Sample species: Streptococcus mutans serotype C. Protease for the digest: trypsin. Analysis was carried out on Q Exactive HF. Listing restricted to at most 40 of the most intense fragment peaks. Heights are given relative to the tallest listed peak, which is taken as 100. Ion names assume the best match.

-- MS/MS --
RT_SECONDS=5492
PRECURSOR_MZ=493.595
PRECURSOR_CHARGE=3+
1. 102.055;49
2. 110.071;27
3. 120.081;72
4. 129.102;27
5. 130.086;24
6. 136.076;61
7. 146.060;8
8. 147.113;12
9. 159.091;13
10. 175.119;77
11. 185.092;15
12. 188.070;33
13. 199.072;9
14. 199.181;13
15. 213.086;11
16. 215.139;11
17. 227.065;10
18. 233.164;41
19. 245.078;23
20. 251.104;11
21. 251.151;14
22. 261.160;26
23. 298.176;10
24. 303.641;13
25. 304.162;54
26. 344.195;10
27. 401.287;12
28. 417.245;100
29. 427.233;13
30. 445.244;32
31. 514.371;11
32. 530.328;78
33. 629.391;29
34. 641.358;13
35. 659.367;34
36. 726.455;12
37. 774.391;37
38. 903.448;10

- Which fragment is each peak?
  102.055	imm E
120.081	imm F
175.119	y1
215.139	internal LT
227.065	internal ED-H2O
233.164	a2
245.078	internal ED
261.160	b2
304.162	y2
344.195	b3-H2O
417.245	y3
445.244	b4-H2O
530.328	y4
641.358	y5-H2O
659.367	y5
774.391	y6
903.448	y7

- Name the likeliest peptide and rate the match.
  FLTTIEDELIER, very high, 99%

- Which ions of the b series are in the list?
  b2.